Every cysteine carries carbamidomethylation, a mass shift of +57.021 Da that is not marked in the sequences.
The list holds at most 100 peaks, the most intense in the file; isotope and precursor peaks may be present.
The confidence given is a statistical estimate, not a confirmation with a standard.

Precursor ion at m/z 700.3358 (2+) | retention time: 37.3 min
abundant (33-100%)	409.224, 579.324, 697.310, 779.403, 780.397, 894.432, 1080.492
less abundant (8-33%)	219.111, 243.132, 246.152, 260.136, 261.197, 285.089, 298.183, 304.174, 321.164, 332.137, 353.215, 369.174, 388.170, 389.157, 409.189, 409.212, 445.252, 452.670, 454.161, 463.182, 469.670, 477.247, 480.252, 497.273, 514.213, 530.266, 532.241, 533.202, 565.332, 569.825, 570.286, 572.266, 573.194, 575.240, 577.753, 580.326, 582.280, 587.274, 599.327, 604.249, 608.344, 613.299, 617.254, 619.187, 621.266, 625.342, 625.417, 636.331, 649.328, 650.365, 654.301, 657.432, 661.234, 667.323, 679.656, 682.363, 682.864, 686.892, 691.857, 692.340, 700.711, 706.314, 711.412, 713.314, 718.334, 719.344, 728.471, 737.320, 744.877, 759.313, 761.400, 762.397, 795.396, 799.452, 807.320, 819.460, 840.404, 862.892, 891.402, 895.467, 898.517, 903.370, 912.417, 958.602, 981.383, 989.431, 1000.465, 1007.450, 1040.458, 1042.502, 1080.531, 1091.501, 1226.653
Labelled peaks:
* 246.152 = y2
* 409.224 = y3
* 480.252 = y4
* 579.324 = y5
* 650.365 = y6
* 779.403 = y7
* 894.432 = y8
* 1080.492 = y9
* 219.111 = b2
* 621.266 = b5
* 761.400 = y7-H2O
* 532.241 = y9-NH3²⁺
* 582.280 = y10-H2O²⁺
* 580.326 = y5 M+1
* 762.397 = y7-H2O M+1
Peptide call: FATWDEAVAYAR
Confidence: 99%
Share of listed intensity explained: 26%
Bonds covered: 9 of 11
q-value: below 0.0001
Protein: 2-hydroxy-6-oxo-6-phenylhexa-2,4-dienoate hydrolase (CCNA_03749, A0A0H3CDX7)
Taxon: Caulobacter vibrioides
Measured neutral mass: 1398.657 Da
Stretches of unproven order: F1-A2, A11-R12

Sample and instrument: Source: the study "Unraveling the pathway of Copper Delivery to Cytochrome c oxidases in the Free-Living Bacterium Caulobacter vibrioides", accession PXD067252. The sample under study is from Caulobacter vibrioides NA1000. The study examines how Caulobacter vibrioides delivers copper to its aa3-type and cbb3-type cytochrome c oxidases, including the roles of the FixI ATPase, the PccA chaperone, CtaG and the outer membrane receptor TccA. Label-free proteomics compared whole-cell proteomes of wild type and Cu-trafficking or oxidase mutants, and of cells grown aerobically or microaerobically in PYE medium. Conditions of this sample: strain: NA1000; material: whole cells. For digestion, trypsin was used. Acquisition was done on timsTOF Pro.